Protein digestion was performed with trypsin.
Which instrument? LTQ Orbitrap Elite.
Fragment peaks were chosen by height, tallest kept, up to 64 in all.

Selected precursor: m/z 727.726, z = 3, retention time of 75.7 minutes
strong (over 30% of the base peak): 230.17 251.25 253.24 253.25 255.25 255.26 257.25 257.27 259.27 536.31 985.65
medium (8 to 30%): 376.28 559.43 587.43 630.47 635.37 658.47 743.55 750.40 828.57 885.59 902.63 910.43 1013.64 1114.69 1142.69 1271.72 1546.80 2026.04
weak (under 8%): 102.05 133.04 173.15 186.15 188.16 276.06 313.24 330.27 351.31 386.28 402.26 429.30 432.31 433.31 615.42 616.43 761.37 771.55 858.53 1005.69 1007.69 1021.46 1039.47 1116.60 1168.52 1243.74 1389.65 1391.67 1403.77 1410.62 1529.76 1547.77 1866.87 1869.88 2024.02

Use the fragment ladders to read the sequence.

Precursor: m/z 727.726; charge: 3+; neutral mass: 2180.156 Da.

Series: y; read from: C-terminus; start: water plus a proton (19.018):
y1 376.28: +357.26 = K(+229.16)
y2 536.31: +160.03 = C(+57.02)
y3 635.37: +99.06 = V
y4 750.40: +115.03 = D
y5 910.43: +160.03 = C(+57.02)
y6 1039.47: +129.04 = E
y7 1168.52: +129.05 = E
y 1410.62: +242.10 = possibly N + Q
MH+ - last y ion: 770.54 = a stretch that the mass alone does not identify

We read the b series from the N-terminus, starting from a proton (1.007):
b1 587.43: +586.42 = K(+229.16) with the terminal +229.16
b2 658.47: +71.04 = A
b3 771.55: +113.08 = L/I
b4 828.57: +57.02 = G
b5 885.59: +57.02 = G
b6 1013.64: +128.05 = Q
b7 1142.69: +129.05 = E
b8 1271.72: +129.03 = E

This spectrum was matched to (+229.16)-K(+229.16)AIGGQEEC(+57.02)DVC(+57.02)K(+229.16), which has a computed mass of 2180.154 Da. Note that the steps do not separate L from I.

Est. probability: 99%
Ion assignments: 230.17 [tag ion]; 536.31 [y2]; 1013.64 [b6]; 658.47 [b2]; 587.43 [b1]; 635.37 [y3]; 1546.80 [b10]; 376.28 [y1]; 1142.69 [b7]; 630.47 [a2]; 743.55 [a3]; 750.40 [y4]; 885.59 [b5]; 910.43 [y5]; 1271.72 [b8]; 828.57 [b4]; 559.43 [a1]; 1039.47 [y6]; 133.04 [immonium C(cam)]; 386.28 [b3^2+]; 1243.74 [a8]; 771.55 [b3]; 1529.76 [b10-17]; 102.05 [immonium E]; 1410.62 [y10]; 1168.52 [y7]; 1021.46 [y6-18]